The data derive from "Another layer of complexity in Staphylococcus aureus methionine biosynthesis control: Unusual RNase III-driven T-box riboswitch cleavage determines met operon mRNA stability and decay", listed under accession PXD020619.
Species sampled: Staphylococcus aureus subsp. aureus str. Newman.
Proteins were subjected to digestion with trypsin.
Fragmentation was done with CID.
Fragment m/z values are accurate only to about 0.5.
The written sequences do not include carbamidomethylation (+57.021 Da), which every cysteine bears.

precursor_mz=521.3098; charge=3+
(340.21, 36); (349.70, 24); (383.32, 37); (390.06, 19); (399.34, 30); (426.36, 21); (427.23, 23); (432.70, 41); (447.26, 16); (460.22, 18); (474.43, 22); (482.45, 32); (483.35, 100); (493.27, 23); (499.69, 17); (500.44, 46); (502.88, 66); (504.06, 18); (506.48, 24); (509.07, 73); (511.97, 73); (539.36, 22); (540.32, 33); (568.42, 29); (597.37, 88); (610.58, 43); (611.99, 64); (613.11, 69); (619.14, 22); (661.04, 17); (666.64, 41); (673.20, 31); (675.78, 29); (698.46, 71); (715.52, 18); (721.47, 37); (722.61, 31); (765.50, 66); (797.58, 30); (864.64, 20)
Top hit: SK(+8.01)SELLVVTGLSGAGK(+8.01)
Confidence: 99%
Lower-ranked matches: none in contention
Modifications: a heavy SILAC label on K2 and a heavy SILAC label on K16
Molecular formula: C55[13C]12H120N14[15N]4O23
Calculated mass: 1560.9058 Da
Precursor mass error: +1.2 ppm
Explained intensity: 53%
Protein's organism: Staphylococcus aureus
Precursor neutral mass: 1560.908 Da
Peak annotations: [(340.21, "y4"), (427.23, "y5"), (540.32, "y6"), (597.37, "y7"), (698.46, "y8"), (349.70, "y8++"), (797.58, "y9"), (399.34, "y9++"), (765.50, "b7"), (383.32, "b7++"), (864.64, "b8"), (432.70, "b8++"), (483.35, "b9++"), (511.97, "b10++"), (568.42, "b11++"), (611.99, "b12++"), (661.04, "y14-H2O++"), (474.43, "b9-H2O++")]